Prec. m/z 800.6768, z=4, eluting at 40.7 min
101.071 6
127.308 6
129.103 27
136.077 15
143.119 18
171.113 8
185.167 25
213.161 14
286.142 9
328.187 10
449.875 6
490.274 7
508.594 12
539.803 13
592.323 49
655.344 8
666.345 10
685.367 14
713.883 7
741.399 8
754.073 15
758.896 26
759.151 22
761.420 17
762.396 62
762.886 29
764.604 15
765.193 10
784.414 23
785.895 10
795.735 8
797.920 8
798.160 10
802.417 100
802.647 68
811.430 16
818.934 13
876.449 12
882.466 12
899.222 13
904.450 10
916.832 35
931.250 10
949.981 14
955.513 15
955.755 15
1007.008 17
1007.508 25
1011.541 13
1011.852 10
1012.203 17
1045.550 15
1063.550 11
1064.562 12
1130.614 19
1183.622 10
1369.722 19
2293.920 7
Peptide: AVLRRSSAPSASEGGPLDYPHLLIDTALHR
Assignment confidence: 60%
Precursor neutral mass: 3198.678 Da
Interpreted peaks: b16^2 = 762.396; b12^2 = 592.323; b14 = 1369.722; a2 = 143.119; imm Y = 136.077; b14^2 = 685.367; b11-H2O^2 = 539.803; b17^2 = 818.934; b16^3 = 508.594; b18^2 = 876.449; b2 = 171.113; b15^2 = 713.883

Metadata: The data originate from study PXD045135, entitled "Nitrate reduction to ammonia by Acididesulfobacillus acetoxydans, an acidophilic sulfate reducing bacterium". The sample is from Acididesulfobacillus acetoxydans. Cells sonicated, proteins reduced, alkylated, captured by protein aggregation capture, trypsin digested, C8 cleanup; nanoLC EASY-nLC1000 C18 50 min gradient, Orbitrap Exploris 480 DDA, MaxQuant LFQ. Sample conditions: strain: DSM 29876; material: cells; medium: anoxic basal medium with glycerol and yeast extract; time: mid-exponential phase; treatment: sulfate as electron acceptor (20 mM sulfate). Protein cleavage by trypsin. The spectra come from Orbitrap Exploris 480, and fragmentation was by HCD.